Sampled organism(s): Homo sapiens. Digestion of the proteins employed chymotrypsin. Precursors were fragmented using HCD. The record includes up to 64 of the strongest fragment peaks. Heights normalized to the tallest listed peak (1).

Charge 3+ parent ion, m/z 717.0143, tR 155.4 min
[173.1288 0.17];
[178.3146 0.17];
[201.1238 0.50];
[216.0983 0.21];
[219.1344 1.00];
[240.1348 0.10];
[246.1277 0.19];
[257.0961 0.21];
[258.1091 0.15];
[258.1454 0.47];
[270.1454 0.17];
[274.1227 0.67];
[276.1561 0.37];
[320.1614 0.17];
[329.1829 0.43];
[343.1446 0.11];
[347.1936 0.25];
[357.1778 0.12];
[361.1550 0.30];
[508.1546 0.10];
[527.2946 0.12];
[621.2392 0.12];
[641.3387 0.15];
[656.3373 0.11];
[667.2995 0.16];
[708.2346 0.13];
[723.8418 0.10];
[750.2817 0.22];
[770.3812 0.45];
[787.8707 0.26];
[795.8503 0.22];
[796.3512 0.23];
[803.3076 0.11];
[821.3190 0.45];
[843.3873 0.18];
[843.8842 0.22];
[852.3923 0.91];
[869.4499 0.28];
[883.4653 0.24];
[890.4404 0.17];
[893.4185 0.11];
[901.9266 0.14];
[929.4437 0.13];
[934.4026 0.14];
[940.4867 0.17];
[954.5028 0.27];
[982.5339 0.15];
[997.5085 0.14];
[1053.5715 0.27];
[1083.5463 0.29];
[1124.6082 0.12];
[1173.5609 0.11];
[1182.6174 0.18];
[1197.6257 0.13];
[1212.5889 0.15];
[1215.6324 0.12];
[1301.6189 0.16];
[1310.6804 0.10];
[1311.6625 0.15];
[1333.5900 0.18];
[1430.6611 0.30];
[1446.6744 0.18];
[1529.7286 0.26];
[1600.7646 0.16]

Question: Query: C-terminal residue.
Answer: Leucine or isoleucine [L/I].

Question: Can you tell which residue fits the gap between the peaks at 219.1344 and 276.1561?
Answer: Difference 57.0217, in line with glycine (G) (residue mass 57.0215).

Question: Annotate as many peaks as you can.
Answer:
y2: 219.13
y3: 276.16
y4: 347.19
y11: 1215.63
b2: 274.12
b3: 361.16
b5: 621.24
b6: 750.28
b7: 821.32
b8: 934.40
b11: 1333.59
b11(2+): 667.30
b12: 1446.67
b12(2+): 723.84
b13(2+): 787.87
b14(2+): 852.39
b15(2+): 901.93
y2-18: 201.12
y3-18: 258.15
y4-18: 329.18
y11-18: 1197.63
b3-18: 343.14
b7-18: 803.31
b14-18(2+): 843.39
b14-17(2+): 843.88
b15-17(2+): 893.42
a2: 246.13
AGS internal: 216.10
QE internal: 258.11
INE internal: 357.18
C[Carbamidomethyl]SME internal: 508.15
ERIQ internal: 527.29

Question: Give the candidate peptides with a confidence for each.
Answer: LC[Carbamidomethyl]SMEEAINERIQEVAGSL
P(correct): 99%

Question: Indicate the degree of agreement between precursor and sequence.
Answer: The m/z calculates to 717.0136, so the error is +0.9 ppm.

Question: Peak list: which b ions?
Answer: b2, b3, b5, b6, b7, b8, b11, b12, b13, b14 and b15.

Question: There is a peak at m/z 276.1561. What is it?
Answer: That peak, m/z 276.1561, is y3: the last 3 residues (GSL), charge 1+.